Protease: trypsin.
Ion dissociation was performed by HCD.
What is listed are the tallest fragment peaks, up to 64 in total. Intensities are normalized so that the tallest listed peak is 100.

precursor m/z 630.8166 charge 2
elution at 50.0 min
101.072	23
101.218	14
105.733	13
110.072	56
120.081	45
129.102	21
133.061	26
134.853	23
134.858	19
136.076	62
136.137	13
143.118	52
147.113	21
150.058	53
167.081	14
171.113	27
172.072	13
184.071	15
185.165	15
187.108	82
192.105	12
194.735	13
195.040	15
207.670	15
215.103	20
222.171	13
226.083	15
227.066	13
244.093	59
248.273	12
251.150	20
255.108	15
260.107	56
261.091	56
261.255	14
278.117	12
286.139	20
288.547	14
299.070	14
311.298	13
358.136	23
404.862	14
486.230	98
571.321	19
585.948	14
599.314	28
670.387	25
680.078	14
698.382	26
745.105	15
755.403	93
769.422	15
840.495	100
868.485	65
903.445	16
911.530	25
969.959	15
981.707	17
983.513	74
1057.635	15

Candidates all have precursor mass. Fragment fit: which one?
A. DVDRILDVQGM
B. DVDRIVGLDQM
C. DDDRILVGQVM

B
b and y ions matched to peaks: 4 for A, 9 for B and 1 for C.

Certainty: confident
Peak labels:
m/z 101.072: imm(Q)
m/z 150.058: y1+
m/z 187.108: a2+
m/z 215.103: b2+
m/z 260.107: y2-H2O+
m/z 261.091: y2-NH3+
m/z 278.117: y2+
m/z 286.139: int GLD
m/z 486.230: b4+
m/z 571.321: a5+
m/z 599.314: b5+
m/z 670.387: a6+
m/z 698.382: b6+
m/z 755.403: b7+
m/z 840.495: a8+
m/z 868.485: b8+
m/z 983.513: b9+